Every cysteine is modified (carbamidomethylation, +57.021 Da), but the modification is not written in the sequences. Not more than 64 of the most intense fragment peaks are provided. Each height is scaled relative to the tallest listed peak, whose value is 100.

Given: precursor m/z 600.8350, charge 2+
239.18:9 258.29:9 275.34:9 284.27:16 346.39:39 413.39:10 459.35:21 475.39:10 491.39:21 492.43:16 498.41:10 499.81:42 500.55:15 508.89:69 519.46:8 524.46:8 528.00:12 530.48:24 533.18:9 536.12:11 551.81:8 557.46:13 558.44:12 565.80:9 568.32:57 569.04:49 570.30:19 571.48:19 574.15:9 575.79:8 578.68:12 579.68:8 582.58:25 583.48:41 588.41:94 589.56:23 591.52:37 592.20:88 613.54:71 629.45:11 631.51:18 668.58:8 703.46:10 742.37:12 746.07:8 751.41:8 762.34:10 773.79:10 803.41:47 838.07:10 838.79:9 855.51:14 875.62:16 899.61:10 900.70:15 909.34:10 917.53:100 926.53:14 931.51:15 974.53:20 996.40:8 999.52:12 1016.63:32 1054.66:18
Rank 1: ALVNGDTALAQK, probability 0.99
Precursor error: +3.7 ppm; Share of listed intensity explained: 38%; Bond coverage: 9 of 11; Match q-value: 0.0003; Source protein: Phosphate-specific transport system accessory protein PhoU (phoU, A0A2L1CTM4); Taxon: Rhizobium leguminosarum; Order not fixed by the main ion series: A1-L2, G5-D6
Matched peaks: 917.53 [y9], 592.20 [p-18(2+)], 508.89 [y10(2+)], 803.41 [y8], 346.39 [y3], 1016.63 [y10], 530.48 [y5], 459.35 [y4], 570.30 [b6], 1054.66 [b11], 631.51 [y6], 284.27 [b3], 855.51 [b9], 926.53 [b10], 742.37 [b8], 275.34 [y2]

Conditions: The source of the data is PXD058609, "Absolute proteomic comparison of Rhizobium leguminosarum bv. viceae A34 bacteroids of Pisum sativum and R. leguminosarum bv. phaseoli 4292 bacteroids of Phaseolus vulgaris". Conditions of this sample: material: root nodule bacteroids. Cleavage enzyme: trypsin. Mass spectrometer LTQ Orbitrap, fragmentation CID. Fragment tolerance: 0.5 m/z.